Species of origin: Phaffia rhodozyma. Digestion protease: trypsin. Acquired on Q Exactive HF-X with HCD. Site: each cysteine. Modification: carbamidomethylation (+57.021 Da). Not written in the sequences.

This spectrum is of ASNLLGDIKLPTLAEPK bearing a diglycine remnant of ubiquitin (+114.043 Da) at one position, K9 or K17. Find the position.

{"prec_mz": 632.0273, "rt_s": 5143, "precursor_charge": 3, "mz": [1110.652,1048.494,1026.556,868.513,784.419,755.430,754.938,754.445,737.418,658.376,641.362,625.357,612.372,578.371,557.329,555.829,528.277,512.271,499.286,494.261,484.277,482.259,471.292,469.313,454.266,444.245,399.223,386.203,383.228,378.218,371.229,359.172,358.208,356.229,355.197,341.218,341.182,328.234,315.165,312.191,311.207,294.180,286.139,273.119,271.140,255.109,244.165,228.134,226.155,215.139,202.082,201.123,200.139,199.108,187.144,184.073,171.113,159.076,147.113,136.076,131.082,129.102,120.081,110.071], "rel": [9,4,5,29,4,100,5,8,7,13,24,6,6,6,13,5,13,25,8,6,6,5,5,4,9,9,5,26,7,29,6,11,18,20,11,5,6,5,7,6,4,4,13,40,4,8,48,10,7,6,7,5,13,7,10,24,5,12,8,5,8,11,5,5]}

Evidence: y2+ at 244.165, y7++ at 378.218 and y7+ at 755.430. Fits K9. Does not fit K17. The modified site is K9, giving ASNLLGDIK(gg)LPTLAEPK.

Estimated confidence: 0.99
Matched peaks: 755.430 (y7+); 244.165 (y2+); 273.119 (b3+); 378.218 (y7++); 868.513 (y8+); 386.203 (b4+); 512.271 (internal PTLAE); 184.073 (internal SN-H2O); 356.229 (internal IK(gg)); 358.208 (a4+); 286.139 (internal LGD); 528.277 (internal GDIK(gg)); 557.329 (y5+); 658.376 (y6+); 200.139 (internal NL-CO); 159.076 (b2+); 355.197 (y3-H2O+); 129.102 (y1-H2O+); 187.144 (internal TL-CO); 228.134 (internal NL); 444.245 (y4+); 1110.652 (y9+); 255.109 (b3-H2O+); 147.113 (y1+); 131.082 (a2+); 499.286 (b5+); 737.418 (y7-H2O+); 202.082 (internal SN); 383.228 (internal PTLA); 199.108 (internal PT); 315.165 (internal SNL); 226.155 (y2-H2O+); 312.191 (internal LPT); 612.372 (y10++); 215.139 (internal TL); 482.259 (b5-NH3+); 399.223 (internal LLGD); 171.113 (internal LG); 341.218 (internal NLL); 754.938 (y13++); 555.829 (y9++); 328.234 (internal IK(gg)-CO); 1026.556 (b9+); 471.292 (a5+); 469.313 (internal IK(gg)L); 784.419 (b8+); 294.180 (internal LPT-H2O)